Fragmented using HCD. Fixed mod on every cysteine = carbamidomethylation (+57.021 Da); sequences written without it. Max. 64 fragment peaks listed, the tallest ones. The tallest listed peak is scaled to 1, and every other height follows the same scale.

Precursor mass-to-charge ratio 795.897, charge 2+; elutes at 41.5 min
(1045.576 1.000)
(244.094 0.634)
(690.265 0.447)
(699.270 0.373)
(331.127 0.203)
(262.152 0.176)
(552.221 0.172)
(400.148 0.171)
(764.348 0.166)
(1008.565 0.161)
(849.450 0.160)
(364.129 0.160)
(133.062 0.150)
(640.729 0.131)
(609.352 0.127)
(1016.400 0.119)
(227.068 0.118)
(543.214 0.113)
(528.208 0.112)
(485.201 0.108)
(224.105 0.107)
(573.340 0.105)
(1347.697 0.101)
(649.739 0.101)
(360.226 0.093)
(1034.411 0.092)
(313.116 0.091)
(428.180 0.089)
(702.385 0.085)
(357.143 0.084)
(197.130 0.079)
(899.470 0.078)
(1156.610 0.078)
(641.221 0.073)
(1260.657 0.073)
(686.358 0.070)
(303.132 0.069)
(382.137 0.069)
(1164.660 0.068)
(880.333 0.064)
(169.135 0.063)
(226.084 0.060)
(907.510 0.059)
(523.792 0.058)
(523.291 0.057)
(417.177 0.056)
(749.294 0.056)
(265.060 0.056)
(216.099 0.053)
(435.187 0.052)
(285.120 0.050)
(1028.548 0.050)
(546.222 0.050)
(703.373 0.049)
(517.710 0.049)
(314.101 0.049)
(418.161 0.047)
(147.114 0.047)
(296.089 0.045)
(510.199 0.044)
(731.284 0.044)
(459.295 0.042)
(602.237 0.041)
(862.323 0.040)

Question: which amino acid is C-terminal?
The residue is lysine (K).

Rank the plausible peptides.
1) DQSSQPVFENVNVK (prob. 0.99)

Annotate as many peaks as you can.
y1 at 147.114, int. PV-CO at 169.135, int. PV at 197.130, a2 at 216.099, b2-H2O at 226.084, b2-NH3 at 227.068, b2 at 244.094, a3 at 303.132, b3-H2O at 313.116, b3-NH3 at 314.101, b3 at 331.127, y3 at 360.226, b4-H2O at 400.148, b4 at 418.161, y4 at 459.295, y9²⁺ at 523.291, y9²⁺ isotope at 523.792, b5-H2O at 528.208, b5 at 546.222, y5 at 573.340, int. PVFENV at 686.358, y6 at 702.385, y7 at 849.450, y9-NH3 at 1028.548, y9 at 1045.576, y10-NH3 at 1156.610, y11 at 1260.657, y12 at 1347.697

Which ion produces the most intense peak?
The m/z 1045.576 peak is y9, meaning the last 9 residues (PVFENVNVK), charge 1+.